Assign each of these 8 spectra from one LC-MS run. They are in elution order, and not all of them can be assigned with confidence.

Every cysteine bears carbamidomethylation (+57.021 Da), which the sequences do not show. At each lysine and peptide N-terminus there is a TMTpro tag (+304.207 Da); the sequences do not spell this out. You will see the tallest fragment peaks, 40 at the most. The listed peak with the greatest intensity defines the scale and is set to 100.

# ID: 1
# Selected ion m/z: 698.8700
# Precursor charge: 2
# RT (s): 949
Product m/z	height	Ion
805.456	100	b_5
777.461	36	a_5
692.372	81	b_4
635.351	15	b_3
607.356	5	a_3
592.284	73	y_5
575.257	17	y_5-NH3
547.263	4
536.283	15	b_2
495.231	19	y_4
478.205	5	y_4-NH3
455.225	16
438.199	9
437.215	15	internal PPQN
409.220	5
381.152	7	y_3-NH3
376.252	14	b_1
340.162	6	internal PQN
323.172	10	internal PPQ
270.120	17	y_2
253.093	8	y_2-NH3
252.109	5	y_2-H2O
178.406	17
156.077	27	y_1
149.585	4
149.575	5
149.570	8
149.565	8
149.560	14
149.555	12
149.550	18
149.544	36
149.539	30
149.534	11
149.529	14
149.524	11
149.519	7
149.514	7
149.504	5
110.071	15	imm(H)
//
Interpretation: ACVGLPPQNH 0.99
Elemental formula: C54[13C]7H98N16[15N]2O17S; Calculated mass: 1395.7254 Da; Precursor mass error: +0.1 ppm; Protein: Inositol-3-phosphate synthase 1 (ISYNA1, Q9NPH2); Position in protein: 492-501

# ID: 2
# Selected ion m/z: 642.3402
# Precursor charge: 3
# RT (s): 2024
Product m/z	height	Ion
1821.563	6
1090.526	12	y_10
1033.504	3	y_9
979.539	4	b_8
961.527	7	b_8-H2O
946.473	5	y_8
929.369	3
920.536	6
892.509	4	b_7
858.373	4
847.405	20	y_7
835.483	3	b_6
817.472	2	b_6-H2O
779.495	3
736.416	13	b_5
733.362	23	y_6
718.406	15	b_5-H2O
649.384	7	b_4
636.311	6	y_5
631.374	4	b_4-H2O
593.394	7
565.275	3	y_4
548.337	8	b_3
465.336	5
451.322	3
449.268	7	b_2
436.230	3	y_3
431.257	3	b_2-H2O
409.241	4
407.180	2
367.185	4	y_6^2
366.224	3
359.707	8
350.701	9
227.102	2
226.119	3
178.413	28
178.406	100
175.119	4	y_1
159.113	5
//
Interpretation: GSVTSVGSVNPAENFR 0.99
Elemental formula: C76[13C]7H134N22[15N]2O28; Calculated mass: 1923.9975 Da; Precursor mass error: +0.7 ppm; Protein: X-ray repair cross-complementing protein 5 (XRCC5, P13010); Position in protein: 584-599

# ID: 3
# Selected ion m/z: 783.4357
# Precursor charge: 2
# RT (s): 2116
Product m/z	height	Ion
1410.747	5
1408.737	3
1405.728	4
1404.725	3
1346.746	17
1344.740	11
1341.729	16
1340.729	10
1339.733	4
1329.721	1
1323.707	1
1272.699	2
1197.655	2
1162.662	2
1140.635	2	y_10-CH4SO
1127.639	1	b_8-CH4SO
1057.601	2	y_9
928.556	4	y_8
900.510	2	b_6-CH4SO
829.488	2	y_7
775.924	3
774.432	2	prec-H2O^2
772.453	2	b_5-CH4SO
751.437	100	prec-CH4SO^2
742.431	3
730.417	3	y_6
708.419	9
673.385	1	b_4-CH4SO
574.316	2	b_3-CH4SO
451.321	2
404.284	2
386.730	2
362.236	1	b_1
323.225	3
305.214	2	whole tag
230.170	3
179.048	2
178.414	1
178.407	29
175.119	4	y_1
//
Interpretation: GM(ox)EVVQLNLSR 0.90
Elemental formula: C60[13C]7H117N17[15N]2O21S; Calculated mass: 1564.8568 Da; Precursor mass error: +0.1 ppm; Protein: Inositol-tetrakisphosphate 1-kinase (ITPK1, Q13572); Position in protein: 35-45

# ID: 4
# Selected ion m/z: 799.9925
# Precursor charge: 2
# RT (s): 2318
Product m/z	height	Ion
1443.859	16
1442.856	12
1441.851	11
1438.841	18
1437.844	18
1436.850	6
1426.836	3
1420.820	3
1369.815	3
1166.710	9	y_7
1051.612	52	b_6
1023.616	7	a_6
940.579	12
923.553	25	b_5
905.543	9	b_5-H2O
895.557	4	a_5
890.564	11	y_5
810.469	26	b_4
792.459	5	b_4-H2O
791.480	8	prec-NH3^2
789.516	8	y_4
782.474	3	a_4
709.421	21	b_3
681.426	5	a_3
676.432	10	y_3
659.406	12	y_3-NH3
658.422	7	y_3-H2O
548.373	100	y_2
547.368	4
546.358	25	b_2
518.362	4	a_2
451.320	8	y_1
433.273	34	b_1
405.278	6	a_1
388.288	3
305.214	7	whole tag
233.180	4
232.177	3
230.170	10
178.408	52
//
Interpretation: QLYTLQPK 0.99
Elemental formula: C62[13C]14H125N13[15N]4O19; Calculated mass: 1597.9689 Da; Precursor mass error: +1.0 ppm; Protein: Bifunctional purine biosynthesis protein ATIC (ATIC, P31939); Position in protein: 218-225

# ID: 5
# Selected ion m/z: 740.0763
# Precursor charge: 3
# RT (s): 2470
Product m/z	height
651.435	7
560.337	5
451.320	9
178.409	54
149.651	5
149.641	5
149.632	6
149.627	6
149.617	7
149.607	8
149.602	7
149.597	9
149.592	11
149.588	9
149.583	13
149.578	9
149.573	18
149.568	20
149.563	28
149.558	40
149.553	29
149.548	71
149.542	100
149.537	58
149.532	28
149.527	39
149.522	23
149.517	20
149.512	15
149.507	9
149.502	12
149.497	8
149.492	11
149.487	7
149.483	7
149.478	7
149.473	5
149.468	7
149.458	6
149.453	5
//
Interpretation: no reliable match

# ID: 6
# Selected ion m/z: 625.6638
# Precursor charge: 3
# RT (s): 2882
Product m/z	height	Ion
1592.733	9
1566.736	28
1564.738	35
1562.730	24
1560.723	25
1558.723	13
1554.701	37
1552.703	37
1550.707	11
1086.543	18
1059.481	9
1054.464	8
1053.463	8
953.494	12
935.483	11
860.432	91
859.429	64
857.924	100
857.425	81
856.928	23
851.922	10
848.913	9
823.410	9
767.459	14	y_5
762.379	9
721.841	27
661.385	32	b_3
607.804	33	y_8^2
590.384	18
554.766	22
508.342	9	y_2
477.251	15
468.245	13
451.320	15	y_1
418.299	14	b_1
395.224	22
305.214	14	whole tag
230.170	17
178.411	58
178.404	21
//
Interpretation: LQDFYDSTAGK with a sodium ion in place of a proton (+21.982 Da) (unlocalised) 0.40

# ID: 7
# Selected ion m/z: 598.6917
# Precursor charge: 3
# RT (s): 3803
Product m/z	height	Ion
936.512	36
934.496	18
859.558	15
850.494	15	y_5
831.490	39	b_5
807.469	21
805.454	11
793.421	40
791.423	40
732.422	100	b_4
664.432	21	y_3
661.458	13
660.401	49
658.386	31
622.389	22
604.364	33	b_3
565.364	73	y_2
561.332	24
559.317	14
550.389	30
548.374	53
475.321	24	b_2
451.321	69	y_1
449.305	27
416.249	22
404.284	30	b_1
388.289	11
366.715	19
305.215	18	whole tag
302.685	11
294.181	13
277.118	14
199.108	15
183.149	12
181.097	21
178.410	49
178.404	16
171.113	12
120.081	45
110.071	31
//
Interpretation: VAEQVLN(deam)AVNK 0.98
Elemental formula: C67[13C]14H138N16[15N]4O24; Calculated mass: 1793.0544 Da; Precursor mass error: -0.6 ppm; Protein: Retinoid-inducible serine carboxypeptidase (SCPEP1, Q9HB40); Position in protein: 233-243

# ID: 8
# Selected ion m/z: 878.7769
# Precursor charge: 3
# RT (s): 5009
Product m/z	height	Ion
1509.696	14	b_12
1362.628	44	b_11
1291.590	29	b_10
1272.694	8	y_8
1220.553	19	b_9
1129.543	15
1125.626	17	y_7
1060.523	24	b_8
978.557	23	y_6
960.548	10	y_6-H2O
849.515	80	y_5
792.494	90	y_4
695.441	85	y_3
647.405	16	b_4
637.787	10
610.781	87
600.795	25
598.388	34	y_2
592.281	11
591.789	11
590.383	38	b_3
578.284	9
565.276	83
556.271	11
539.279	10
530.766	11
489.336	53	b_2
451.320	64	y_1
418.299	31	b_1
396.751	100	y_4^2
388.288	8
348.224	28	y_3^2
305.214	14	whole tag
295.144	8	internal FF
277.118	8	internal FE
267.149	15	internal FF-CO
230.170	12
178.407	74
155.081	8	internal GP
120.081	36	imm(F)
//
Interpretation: LATGSD(-h2o)DNCAAFFEGPPFK 0.35; alternatively LATGSDD(-h2o)NCAAFFEGPPFK 0.35; alternatively LATGS(-h2o)DDNCAAFFEGPPFK 0.20
Localization is not certain.
Protein: WD repeat-containing protein 1 (WDR1, O75083); Position in protein: 162-180

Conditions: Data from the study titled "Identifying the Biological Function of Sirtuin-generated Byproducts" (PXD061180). The sample under study is from Homo sapiens. The enzyme used for digestion was trypsin. Instrument: Orbitrap Fusion Lumos; fragmentation: HCD.